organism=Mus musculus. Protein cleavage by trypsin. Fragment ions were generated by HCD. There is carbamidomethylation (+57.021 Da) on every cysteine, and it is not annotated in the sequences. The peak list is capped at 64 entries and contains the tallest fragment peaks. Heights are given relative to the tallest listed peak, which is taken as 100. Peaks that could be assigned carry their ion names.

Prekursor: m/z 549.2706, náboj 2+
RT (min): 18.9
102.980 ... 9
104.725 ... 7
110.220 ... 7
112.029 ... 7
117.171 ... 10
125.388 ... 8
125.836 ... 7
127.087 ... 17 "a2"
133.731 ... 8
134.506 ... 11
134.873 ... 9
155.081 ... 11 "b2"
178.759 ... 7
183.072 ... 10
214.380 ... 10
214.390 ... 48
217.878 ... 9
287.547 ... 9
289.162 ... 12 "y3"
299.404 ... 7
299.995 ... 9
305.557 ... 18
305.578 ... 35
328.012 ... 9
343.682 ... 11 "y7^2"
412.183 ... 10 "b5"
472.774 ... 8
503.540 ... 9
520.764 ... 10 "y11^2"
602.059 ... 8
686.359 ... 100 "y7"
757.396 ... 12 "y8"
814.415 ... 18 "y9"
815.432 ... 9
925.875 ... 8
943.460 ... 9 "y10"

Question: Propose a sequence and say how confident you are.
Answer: GPEGAPGKDGGR (prob. 99%)